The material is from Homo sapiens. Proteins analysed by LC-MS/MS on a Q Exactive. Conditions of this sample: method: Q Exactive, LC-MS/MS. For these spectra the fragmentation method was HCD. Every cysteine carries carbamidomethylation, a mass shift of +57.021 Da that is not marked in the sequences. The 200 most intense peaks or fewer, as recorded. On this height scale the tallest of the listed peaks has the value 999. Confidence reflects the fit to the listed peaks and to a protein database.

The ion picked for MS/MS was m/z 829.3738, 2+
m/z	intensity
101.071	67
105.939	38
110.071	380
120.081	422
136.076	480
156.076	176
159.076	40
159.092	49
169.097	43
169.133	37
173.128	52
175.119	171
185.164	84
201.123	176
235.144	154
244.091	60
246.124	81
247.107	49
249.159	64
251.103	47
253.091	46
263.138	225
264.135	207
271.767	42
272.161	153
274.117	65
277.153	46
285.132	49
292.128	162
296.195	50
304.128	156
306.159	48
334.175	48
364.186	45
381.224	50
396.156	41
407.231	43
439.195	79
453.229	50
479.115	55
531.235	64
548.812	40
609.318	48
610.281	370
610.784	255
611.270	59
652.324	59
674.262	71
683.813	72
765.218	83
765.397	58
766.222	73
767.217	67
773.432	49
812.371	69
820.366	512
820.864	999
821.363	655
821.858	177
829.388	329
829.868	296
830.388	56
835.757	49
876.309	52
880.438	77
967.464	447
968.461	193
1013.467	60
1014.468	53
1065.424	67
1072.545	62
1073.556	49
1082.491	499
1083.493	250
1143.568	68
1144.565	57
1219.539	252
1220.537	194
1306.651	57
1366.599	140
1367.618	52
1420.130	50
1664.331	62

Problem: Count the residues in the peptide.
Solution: 13 residues in total.

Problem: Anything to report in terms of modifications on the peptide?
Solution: The answer is no.

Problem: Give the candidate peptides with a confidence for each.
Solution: QYFHDSDLAQFMR, probability 99%

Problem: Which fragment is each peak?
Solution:
101.071	a1
110.071	H immonium
120.081	F immonium
136.076	Y immonium
175.119	y1
253.091	int HD
264.135	a2
274.117	b2-H2O
285.132	int FH
292.128	b2
306.159	y2
439.195	b3
453.229	y3
610.281	y10 2+
610.784	y10 2+ isotope
652.324	y5
674.262	b5-NH3
683.813	y11 2+
765.397	y6
820.366	p-H2O 2+
820.864	p-NH3 2+
821.363	p-NH3 2+ isotope
821.858	p-NH3 2+ 2nd isotope
876.309	b7-NH3
880.438	y7
967.464	y8
968.461	y8 isotope
1082.491	y9
1083.493	y9 isotope
1219.539	y10
1220.537	y10 isotope
1366.599	y11